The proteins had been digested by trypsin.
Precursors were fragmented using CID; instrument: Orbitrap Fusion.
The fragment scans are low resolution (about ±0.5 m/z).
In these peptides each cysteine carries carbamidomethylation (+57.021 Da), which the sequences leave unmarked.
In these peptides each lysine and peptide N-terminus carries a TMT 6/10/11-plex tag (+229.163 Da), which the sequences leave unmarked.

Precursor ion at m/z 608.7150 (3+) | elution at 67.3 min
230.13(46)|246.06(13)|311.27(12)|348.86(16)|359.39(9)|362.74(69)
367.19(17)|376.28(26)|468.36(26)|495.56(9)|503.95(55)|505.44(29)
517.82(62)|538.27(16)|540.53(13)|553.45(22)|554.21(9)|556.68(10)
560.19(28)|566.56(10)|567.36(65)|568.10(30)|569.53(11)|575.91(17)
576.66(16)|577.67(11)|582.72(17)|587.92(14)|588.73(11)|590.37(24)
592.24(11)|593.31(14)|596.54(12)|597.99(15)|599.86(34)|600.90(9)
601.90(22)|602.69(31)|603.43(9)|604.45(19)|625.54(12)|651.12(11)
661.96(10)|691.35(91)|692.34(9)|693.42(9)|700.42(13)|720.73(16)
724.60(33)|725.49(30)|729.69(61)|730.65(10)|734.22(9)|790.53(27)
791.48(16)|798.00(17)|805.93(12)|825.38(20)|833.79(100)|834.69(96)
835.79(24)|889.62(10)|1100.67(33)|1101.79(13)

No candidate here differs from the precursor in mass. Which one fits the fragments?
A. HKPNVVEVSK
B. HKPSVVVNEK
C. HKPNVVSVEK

C

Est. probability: 0.99
Peak labels:
m/z 362.74: b2(2+)
m/z 367.19: b1
m/z 376.28: y1
m/z 468.36: b4(2+)
m/z 505.44: y2
m/z 517.82: b5(2+)
m/z 567.36: b6(2+)
m/z 602.69: precursor-H2O(3+)
m/z 604.45: y3
m/z 691.35: y4
m/z 692.34: y4 13C
m/z 724.60: b2
m/z 729.69: y9(2+)
m/z 790.53: y5
m/z 791.48: y5 13C
m/z 889.62: y6
m/z 1100.67: y8
m/z 1101.79: y8 13C